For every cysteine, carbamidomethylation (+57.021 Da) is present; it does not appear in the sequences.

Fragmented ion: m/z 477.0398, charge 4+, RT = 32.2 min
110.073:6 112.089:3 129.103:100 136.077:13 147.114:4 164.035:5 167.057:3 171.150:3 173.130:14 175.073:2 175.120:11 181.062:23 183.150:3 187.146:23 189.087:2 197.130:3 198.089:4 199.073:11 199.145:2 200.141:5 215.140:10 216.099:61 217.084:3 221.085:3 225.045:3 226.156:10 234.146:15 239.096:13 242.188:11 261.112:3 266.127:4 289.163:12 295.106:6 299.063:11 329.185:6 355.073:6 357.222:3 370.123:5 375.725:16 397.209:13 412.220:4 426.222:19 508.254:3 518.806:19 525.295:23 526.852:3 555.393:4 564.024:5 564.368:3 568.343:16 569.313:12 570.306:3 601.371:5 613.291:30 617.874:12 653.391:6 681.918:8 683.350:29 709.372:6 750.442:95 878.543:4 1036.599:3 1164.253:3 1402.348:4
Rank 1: SQLTLKVVSAKPKVHNR - 0.99
Elemental formula: C84H149N27O23
Mass error: -1.0 ppm
Explained intensity: 53%
Bonds covered: 13 of 16
Protein match: NEDD4-like E3 ubiquitin-protein ligase WWP2 (WWP2, O00308)
Location: 18-34
Precursor neutral mass: 1904.130 Da
Residues the ladder does not order: S1-Q2, T4-L5, S9-A10
Peak annotations:
110.073 6 immonium H
112.089 3 immonium R-NH3
129.103 100 unknown
136.077 13 unknown
147.114 4 unknown
164.035 5 unknown
167.057 3 unknown
171.150 3 internal-VV-CO
173.130 14 unknown
175.073 2 unknown
175.120 11 y1
181.062 23 unknown
183.150 3 unknown
187.146 23 internal-LT-CO
189.087 2 unknown
197.130 3 internal-LT-H2O
198.089 4 b2-H2O
199.073 11 b2-NH3
199.145 2 internal-VV
200.141 5 internal-AK
215.140 10 internal-LT
216.099 61 b2
217.084 3 unknown
221.085 3 unknown
225.045 3 unknown
226.156 10 internal-KP
234.146 15 unknown
239.096 13 unknown
242.188 11 internal-LK
261.112 3 unknown
266.127 4 unknown
289.163 12 y2
295.106 6 unknown
299.063 11 unknown
329.185 6 b3
355.073 6 unknown
357.222 3 unknown
370.123 5 unknown
375.725 16 y6(2+)
397.209 13 unknown
412.220 4 b4-H2O
426.222 19 y3
508.254 3 unknown
518.806 19 y9(2+)
525.295 23 y4
526.852 3 unknown
555.393 4 unknown
564.024 5 y15(3+)
564.368 3 unknown
568.343 16 y10(2+)
569.313 12 unknown
570.306 3 unknown
601.371 5 unknown
613.291 30 unknown
617.874 12 y11(2+)
653.391 6 y5
681.918 8 y12(2+)
683.350 29 unknown
709.372 6 unknown
750.442 95 y6
878.543 4 y7
1036.599 3 y9
1164.253 3 unknown
1402.348 4 unknown

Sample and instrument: Sample from Homo sapiens. The digestion used trypsin. Which fragmentation method? HCD.